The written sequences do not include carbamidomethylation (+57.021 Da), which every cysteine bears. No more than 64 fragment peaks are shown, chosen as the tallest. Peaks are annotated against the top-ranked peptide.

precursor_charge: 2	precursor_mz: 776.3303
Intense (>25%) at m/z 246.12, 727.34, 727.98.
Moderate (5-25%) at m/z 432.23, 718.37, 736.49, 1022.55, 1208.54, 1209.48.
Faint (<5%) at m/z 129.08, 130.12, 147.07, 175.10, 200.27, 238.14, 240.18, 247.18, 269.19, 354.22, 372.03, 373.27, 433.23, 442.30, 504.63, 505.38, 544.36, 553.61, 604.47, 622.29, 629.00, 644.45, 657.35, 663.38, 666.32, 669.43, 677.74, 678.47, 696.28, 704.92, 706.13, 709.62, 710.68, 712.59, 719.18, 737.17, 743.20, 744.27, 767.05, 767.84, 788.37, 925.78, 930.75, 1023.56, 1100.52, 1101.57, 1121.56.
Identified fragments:
- 175.10: y(1)+
- 246.12: y(2)+
- 432.23: y(4)+
- 788.37: y(8)+
- 1100.52: y(11)+
- 629.00: y(12)++
- 712.59: y(13)++
- 129.08: b(2)+
- 663.38: y(13)-H3PO4++
- 354.22: b(4)-H3PO4+
- 666.32: b(7)-H3PO4+
- 1022.55: b(11)-H3PO4+
- 1208.54: b(13)-H3PO4+
- 727.34: prec-H3PO4++
- 433.23: y(4)+ isotope
- 1023.56: b(11)-H3PO4+ isotope
- 1101.57: y(11)+ isotope
- 1209.48: b(13)-H3PO4+ isotope
Ranking:
1) AGS[+79.9663]RPQSPSGDADAR (confidence 75%)
2) AGSRPQS[+79.9663]PSGDADAR (confidence 20%)
The peaks do not settle the modification site.
Protein's organism: Homo sapiens; Measured neutral mass: 1550.646 Da

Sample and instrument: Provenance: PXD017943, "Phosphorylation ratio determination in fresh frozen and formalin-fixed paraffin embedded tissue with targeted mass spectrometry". The biological material was derived from Homo sapiens. Sample details: material: fresh frozen brain tissue; clinical group: normal brain. Recorded on Orbitrap Fusion Lumos. The fragment scans are low resolution (about ±0.5 m/z).